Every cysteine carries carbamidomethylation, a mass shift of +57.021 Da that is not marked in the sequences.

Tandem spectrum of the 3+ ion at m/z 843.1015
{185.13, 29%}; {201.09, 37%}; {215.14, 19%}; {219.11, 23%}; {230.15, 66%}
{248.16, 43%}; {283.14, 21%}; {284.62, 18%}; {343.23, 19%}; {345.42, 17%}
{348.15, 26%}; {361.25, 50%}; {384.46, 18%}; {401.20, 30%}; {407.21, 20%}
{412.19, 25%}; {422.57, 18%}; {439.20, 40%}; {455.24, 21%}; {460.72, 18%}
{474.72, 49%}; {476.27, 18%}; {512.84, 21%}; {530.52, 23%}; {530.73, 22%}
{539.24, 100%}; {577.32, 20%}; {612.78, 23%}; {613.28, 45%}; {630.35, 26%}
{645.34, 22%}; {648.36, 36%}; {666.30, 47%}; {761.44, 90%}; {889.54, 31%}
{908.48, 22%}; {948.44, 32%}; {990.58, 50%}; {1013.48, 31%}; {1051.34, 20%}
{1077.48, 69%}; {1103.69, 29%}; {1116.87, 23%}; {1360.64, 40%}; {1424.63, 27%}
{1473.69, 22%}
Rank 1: M(+15.99)SQRFPNAEFAEITKLATDLTK - 0.99
Elemental formula: C111H179N29O36S; Calculated mass: 2526.2788 Da; Explained intensity: 77%; Backbone bonds with an ion: 14 of 21; Observed mass: 2526.283 Da; Order not shown by the fragments: M1-F5, P6-N7, A11-E12, T21-K22
Peak annotations:
{185.13, 29%} (internal LA); {201.09, 37%} (internal AE); {215.14, 19%} (internal IT); {219.11, 23%} (internal FA); {230.15, 66%} (y2-H2O)
{248.16, 43%} (y2); {283.14, 21%} (internal PNA); {284.62, 18%} (?); {343.23, 19%} (y3-H2O); {345.42, 17%} (?)
{348.15, 26%} (internal AEF); {361.25, 50%} (y3); {384.46, 18%} (?); {401.20, 30%} (internal LATD); {407.21, 20%} (?)
{412.19, 25%} (internal PNAE); {422.57, 18%} (?); {439.20, 40%} (b7²⁺); {455.24, 21%} (b4-CH4SO); {460.72, 18%} (?)
{474.72, 49%} (b8²⁺); {476.27, 18%} (y4); {512.84, 21%} (?); {530.52, 23%} (?); {530.73, 22%} (b9-NH3²⁺)
{539.24, 100%} (b9²⁺); {577.32, 20%} (y5); {612.78, 23%} (b10²⁺); {613.28, 45%} (?); {630.35, 26%} (y6-H2O)
{645.34, 22%} (?); {648.36, 36%} (y6); {666.30, 47%} (b5); {761.44, 90%} (y7); {889.54, 31%} (y8)
{908.48, 22%} (?); {948.44, 32%} (b8); {990.58, 50%} (y9); {1013.48, 31%} (b9-CH4SO); {1051.34, 20%} (?)
{1077.48, 69%} (b9); {1103.69, 29%} (y10); {1116.87, 23%} (?); {1360.64, 40%} (?); {1424.63, 27%} (b12)
{1473.69, 22%} (?)

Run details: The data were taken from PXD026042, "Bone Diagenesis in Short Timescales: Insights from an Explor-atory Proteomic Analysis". Sample organism: Rattus rattus. Conditions of this sample: material: limb bone; extract: acid-insoluble guanidine hydrochloride extract. Proteins were cut into peptides with trypsin. Spectra from Q Exactive HF.